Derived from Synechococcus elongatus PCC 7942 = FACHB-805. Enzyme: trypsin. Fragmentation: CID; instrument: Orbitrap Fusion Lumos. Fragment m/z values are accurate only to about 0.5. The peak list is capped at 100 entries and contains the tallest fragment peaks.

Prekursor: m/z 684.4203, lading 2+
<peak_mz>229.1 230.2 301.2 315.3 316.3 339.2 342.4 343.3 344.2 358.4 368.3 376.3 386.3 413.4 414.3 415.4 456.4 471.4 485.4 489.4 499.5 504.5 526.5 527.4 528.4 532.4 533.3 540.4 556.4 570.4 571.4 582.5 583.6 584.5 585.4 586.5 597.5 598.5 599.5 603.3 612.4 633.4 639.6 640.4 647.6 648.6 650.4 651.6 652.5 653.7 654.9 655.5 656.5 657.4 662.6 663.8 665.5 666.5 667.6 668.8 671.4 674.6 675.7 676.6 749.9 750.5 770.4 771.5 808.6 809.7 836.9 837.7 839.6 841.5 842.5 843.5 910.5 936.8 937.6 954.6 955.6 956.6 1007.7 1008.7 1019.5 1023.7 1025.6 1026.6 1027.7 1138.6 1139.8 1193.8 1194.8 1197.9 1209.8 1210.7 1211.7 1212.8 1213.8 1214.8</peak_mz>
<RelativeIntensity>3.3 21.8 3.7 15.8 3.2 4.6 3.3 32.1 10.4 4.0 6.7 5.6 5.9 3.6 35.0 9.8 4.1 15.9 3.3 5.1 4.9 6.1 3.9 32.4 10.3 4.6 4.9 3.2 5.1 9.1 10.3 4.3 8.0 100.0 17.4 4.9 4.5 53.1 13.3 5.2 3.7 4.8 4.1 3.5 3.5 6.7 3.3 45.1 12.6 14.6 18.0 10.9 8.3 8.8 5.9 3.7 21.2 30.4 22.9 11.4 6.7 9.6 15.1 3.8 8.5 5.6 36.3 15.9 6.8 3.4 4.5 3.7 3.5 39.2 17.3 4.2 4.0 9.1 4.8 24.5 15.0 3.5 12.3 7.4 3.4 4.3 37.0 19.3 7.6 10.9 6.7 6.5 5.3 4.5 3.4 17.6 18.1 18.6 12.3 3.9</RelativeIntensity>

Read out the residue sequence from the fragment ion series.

Precursor neutral mass is 1366.826 Da (m/z 684.4203, charge state 2+).

Series: y; read from: C-terminus; start: water plus a proton (19.018):
y? 770.4: +751.4 = a stretch of undetermined residues
y? 841.5: +71.1 = A
y? 954.6: +113.1 = L/I
y? 1025.6: +71.0 = A
How far from the last y ion to MH+? 342.2 = L/I with the terminal +229.16

The b series is read from the N-terminus and starts from a proton (1.007):
b1 343.3: +342.3 = L/I with the terminal +229.16
b2 414.3: +71.0 = A
b3 527.4: +113.1 = L/I
b4 598.5: +71.1 = A
b6 808.6: +210.1 = possibly L/I + P
b7 936.8: +128.2 = Q
b8 1007.7: +70.9 = A
b9 1193.8: +186.1 = W
The whole peptide (MH+ - H2O) lies 156.0 above the last b ion, matching R

Reading, N- to C-terminus: (tmt)-LALA[210.1 Da]QAWR (unresolved stretches are given as masses). Any L could be I.

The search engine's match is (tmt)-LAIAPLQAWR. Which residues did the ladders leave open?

Gap 210.1 -> PL (210.137)
The peptide's calculated mass is 1366.829 Da.

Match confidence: confident
Fragment matches:
m/z 598.5: b4
m/z 841.5: y7
m/z 1025.6: y9
m/z 770.4: y6
m/z 414.3: b2
m/z 527.4: b3
m/z 343.3: b1
m/z 954.6: y8
m/z 1026.6: y9 M+1
m/z 842.5: y7 M+1
m/z 771.5: y6 M+1
m/z 315.3: a1
m/z 675.7: precursor-H2O 2+
m/z 955.6: y8 M+1
m/z 599.5: b4 M+1
m/z 1007.7: b8
m/z 528.4: b3 M+1
m/z 415.4: b2 M+1
m/z 936.8: b7
m/z 570.4: a4
m/z 808.6: b6
m/z 1193.8: b9
m/z 386.3: a2
m/z 1194.8: b9 M+1
m/z 809.7: b6 M+1